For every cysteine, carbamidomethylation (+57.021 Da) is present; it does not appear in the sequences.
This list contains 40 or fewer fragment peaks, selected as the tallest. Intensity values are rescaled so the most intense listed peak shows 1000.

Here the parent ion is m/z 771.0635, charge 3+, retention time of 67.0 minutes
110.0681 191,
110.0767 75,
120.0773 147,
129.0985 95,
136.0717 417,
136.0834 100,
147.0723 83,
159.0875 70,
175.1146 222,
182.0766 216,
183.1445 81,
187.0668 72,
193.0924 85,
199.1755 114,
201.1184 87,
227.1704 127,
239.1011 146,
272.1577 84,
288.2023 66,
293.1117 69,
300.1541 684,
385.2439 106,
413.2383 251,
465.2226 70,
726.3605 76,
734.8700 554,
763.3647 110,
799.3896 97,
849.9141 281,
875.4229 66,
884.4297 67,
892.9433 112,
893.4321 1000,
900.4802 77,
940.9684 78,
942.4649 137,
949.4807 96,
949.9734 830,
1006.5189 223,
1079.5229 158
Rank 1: ADLLLSTQ(deam)PGREEGSPLELER (confidence 90%)
Elemental formula: C98H163N27O37; Share of listed intensity explained: 58%; Bond coverage: 7 of 20; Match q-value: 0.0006; Measured neutral mass: 2310.169 Da; Order not fixed by the main ion series: A1-L3, Q8-E13, S15-R21
Assigned peaks: a3 272.16 | b3 300.15 | a4 385.24 | b4 413.24 | b14-NH3++ 726.36 | b14++ 734.87 | y14++ 799.39 | y15++ 849.91 | y16-H2O++ 884.43 | y16++ 893.43 | y8 900.48 | y17-H2O++ 940.97 | y17++ 949.97 | y18++ 1006.52

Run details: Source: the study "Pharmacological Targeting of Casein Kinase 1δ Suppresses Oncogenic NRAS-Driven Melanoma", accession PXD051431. Source organism: Homo sapiens. The protein sample was treated with trypsin for digestion. Precursors were fragmented using HCD; instrument: Q Exactive.